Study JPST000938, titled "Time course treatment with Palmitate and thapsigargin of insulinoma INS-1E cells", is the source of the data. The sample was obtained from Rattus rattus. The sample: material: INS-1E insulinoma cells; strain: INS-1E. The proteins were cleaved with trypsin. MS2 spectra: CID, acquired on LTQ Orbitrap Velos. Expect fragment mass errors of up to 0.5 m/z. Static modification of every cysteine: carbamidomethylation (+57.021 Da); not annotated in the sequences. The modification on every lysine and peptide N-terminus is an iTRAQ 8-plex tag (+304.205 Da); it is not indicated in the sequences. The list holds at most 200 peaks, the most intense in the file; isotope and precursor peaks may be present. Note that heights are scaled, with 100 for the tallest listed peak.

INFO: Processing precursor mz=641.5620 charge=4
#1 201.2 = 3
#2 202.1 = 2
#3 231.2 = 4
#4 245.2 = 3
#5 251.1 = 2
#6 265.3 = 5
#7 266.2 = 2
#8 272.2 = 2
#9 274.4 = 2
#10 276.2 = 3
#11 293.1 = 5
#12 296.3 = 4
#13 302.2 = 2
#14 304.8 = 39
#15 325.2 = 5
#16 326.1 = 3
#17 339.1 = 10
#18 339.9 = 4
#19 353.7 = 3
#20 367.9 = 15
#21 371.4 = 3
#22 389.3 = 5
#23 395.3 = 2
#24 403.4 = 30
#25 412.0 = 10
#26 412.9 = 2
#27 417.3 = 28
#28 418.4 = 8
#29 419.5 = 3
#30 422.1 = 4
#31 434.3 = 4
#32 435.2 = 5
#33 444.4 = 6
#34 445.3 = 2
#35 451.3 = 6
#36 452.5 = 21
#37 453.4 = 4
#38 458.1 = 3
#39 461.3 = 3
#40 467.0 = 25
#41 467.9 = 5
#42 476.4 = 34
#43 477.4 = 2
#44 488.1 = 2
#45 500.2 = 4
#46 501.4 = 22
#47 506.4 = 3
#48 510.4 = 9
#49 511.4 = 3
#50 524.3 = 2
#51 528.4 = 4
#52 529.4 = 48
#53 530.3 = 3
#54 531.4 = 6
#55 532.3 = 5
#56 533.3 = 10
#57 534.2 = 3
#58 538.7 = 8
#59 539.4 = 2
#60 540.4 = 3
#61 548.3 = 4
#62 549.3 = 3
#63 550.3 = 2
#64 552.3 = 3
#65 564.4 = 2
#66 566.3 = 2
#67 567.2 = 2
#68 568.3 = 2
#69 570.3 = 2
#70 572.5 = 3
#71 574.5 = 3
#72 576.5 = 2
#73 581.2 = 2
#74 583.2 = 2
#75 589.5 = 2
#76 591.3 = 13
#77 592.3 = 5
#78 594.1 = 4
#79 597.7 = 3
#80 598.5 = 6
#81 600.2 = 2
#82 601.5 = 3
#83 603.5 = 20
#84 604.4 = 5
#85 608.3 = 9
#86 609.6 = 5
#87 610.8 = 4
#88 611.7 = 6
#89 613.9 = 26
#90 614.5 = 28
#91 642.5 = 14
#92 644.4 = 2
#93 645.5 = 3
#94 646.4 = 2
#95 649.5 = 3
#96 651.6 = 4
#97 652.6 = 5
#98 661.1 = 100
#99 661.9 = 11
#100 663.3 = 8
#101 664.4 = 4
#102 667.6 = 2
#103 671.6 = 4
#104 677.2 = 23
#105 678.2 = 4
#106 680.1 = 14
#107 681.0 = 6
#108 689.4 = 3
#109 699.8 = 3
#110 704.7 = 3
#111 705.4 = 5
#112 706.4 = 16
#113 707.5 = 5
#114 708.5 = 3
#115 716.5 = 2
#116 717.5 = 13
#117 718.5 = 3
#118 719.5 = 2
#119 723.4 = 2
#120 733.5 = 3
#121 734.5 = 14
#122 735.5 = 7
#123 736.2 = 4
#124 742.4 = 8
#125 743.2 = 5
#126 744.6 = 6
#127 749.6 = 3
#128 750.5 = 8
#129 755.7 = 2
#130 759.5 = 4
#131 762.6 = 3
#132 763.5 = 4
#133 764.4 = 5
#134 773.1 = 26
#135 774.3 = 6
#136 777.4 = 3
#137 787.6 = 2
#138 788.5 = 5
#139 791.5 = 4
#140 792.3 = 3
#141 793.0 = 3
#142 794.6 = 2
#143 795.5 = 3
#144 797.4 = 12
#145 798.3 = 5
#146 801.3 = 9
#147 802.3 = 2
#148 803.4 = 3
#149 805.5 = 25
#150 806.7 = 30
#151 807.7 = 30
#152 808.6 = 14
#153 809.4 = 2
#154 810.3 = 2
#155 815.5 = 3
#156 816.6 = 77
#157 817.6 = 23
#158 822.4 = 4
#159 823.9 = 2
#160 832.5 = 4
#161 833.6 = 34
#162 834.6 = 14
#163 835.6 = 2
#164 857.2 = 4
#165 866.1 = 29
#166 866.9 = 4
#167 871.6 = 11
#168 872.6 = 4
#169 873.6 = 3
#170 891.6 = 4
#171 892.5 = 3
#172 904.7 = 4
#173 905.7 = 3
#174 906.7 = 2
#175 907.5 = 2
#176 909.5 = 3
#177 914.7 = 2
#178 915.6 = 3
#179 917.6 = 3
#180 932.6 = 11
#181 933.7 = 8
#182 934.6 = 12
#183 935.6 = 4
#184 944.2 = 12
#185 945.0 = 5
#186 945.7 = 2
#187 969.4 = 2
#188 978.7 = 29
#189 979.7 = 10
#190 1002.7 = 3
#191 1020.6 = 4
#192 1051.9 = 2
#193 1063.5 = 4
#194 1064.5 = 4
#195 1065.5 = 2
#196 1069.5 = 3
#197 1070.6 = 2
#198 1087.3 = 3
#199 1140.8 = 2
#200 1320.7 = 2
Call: RSEGVVSGEDYEEVDRYNR (prob. 0.99)
Formula: C100[13C]7H167N32[15N]O40
Intensity explained: 49%
Backbone bonds with an ion: 16 of 18
Neutral mass: 2562.219 Da
Order taken from the database: G8-E9, Y17-N18
Fragment ions: [(304.8, "y4++"), (339.1, "b3++"), (367.9, "b4++"), (412.0, "y6++"), (417.3, "b5++"), (452.5, "y3+"), (453.4, "y3+ M+1"), (461.3, "b1+"), (467.0, "b6++"), (476.4, "y7++"), (510.4, "b7++"), (548.3, "b2+"), (591.3, "y4-NH3+"), (592.3, "y4-NH3+ M+1"), (603.5, "b9++"), (608.3, "y4+"), (661.1, "b10++"), (680.1, "y10++"), (706.4, "y5-NH3+ or a4+"), (717.5, "b4-NH3+"), (718.5, "b4-NH3+ M+1"), (723.4, "y5+"), (734.5, "b4+"), (735.5, "b4+ M+1"), (742.4, "b11++"), (773.1, "y12++"), (797.4, "b18+++"), (805.5, "y6-NH3+ or a5+"), (806.7, "b12++"), (816.6, "y13++"), (822.4, "y6+"), (833.6, "b5+"), (834.6, "b5+ M+1"), (866.1, "y14++"), (871.6, "b13++"), (932.6, "b6+"), (933.7, "b6+ M+1"), (934.6, "y7-NH3+"), (935.6, "y7-NH3+ M+1"), (944.2, "y16++"), (978.7, "b15++"), (1320.7, "b10+")]